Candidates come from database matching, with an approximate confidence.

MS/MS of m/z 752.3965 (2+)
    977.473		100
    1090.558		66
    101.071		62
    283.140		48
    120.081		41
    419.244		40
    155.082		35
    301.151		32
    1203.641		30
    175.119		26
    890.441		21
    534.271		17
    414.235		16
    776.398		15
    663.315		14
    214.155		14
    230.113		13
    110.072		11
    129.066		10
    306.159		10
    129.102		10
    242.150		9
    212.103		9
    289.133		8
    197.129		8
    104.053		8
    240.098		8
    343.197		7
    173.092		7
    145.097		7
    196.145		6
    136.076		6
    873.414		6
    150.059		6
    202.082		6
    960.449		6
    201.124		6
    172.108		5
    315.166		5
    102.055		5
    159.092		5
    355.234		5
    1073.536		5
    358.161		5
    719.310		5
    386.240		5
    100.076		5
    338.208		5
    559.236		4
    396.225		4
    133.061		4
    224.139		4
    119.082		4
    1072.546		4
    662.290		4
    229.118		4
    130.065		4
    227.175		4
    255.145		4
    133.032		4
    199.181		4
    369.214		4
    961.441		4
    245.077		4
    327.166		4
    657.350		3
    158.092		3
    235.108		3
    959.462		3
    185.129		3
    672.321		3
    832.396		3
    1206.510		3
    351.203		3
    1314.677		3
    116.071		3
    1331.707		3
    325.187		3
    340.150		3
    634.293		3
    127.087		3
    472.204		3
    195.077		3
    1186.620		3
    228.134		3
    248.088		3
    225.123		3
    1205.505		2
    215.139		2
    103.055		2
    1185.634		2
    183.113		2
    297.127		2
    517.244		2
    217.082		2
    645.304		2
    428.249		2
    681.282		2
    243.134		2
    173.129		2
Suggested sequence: ATQLLSNLEDIMR - 99%
PTMs: none
Chemical formula: C63H110N18O22S
Monoisotopic mass: 1502.7763 Da
Protein's organism: Homo sapiens
Peak labels: imm. Q 101.07 | imm. E 102.06 | imm. M 104.05 | a2 145.10 | b2-H2O 155.08 | y1-NH3 158.09 | b2 173.09 | int LS-CO 173.13 | y1 175.12 | int LS-H2O 183.11 | int LL-CO 199.18 | int LS 201.12 | int SN 202.08 | int TQ-H2O 212.10 | int QL-CO 214.16 | int LE-CO 215.14 | int ED-CO 217.08 | int LE-H2O 225.12 | int LL 227.18 | int NL 228.13 | int DI 229.12 | int TQ 230.11 | int QL 242.15 | int LE 243.13 | int ED 245.08 | b3-H2O 283.14 | y2-NH3 289.13 | b3 301.15 | y2 306.16 | int LSN 315.17 | int TQL-H2O 325.19 | int LED-H2O 340.15 | int TQL 343.20 | int QLL 355.23 | int LED 358.16 | a4 386.24 | b4-H2O 396.23 | b4 414.24 | y3 419.24 | int LLSN 428.25 | int NLED 472.20 | y4-NH3 517.24 | y4 534.27 | y5-H2O 645.30 | y11-H2O²⁺ 657.35 | y5 663.32 | y6 776.40 | y7-NH3 873.41 | y7 890.44 | y8-H2O 959.46 | y8-NH3 960.45 | y8 977.47 | y9-H2O 1072.55 | y9-NH3 1073.54 | y9 1090.56 | y10-H2O 1185.63 | y10-NH3 1186.62 | y10 1203.64 | y11-NH3 1314.68 | y11 1331.71

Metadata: Biological source: Homo sapiens. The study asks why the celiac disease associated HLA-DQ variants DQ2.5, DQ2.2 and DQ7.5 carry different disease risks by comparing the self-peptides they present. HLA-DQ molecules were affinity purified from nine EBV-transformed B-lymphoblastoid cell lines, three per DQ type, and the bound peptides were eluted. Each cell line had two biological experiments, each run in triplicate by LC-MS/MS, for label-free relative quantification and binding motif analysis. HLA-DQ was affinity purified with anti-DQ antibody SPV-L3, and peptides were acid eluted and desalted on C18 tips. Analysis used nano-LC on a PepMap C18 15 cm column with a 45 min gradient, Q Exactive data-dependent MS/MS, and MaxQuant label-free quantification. The sample: strain: EBV-transformed B-lymphoblastoid cell line; material: cells; medium: RPMI with 10% fetal calf serum; extract: HLA-DQ bound peptides, anti-DQ affinity purification and acid elution; method: nano-LC C18, Q Exactive data-dependent acquisition, positive mode. Peptides were fragmented with HCD.